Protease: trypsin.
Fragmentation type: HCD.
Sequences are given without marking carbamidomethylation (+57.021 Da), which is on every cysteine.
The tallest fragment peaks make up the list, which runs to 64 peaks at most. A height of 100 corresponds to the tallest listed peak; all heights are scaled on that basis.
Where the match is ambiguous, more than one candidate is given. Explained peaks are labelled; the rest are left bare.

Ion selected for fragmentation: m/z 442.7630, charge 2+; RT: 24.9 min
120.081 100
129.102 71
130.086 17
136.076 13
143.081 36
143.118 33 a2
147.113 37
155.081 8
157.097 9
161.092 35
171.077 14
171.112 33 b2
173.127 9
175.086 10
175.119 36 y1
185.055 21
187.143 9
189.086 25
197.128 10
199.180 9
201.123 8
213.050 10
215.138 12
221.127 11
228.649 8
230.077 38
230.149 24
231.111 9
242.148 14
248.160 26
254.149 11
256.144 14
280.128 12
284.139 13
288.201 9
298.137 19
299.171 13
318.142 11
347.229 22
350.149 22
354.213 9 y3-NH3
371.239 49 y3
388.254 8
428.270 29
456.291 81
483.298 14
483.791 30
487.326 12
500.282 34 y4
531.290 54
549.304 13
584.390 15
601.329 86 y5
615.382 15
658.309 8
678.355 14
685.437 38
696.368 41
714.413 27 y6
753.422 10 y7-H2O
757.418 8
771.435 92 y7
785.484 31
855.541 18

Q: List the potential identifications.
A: LGLTEPVR - firm
Likely also present: VGLQVAAVK, charge 2, m/z 442.78; its peaks: y1 = 147.113; b2 = 157.097; y4 = 388.254; y5 = 487.326; y6 = 615.382; y8 = 785.484